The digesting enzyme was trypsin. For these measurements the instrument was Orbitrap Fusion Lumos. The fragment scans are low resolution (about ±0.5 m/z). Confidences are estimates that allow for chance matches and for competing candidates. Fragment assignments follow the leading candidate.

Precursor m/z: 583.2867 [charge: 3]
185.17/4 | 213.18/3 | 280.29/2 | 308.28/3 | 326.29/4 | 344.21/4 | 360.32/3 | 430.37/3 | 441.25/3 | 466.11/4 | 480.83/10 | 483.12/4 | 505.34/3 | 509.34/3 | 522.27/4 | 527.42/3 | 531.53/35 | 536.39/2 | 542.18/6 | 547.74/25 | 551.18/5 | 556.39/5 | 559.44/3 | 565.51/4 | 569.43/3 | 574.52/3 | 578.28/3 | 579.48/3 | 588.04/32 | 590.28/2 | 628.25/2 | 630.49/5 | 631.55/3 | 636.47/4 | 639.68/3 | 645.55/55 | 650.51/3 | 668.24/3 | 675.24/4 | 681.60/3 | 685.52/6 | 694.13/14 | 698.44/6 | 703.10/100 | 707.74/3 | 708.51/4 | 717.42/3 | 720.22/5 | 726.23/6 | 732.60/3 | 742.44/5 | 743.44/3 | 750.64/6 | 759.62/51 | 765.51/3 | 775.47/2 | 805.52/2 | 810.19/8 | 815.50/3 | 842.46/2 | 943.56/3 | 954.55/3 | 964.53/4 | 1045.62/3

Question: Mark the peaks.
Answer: y3 +ANR 360.32 | y8^2+ 480.83 | y9^2+ +T 531.53 | y10^2+ +L 588.04 | y11^2+ +D 645.55 | y12^2+ +D 703.10 | y13^2+ +L 759.62 | b3 +ETL 344.21

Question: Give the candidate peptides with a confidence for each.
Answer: {"ETLDDLTTVERDANR": "confident, 99%"}

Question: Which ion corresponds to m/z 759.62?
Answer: The ion y13^2+ accounts for m/z 759.62: the last 13 residues (LDDLTTVERDANR), charge 2+.

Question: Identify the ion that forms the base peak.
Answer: Ion y12^2+ is the peak at m/z 703.10: the last 12 residues (DDLTTVERDANR), charge 2+.

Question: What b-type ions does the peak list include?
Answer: b3.

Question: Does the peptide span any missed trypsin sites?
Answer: The count is 1, after R11.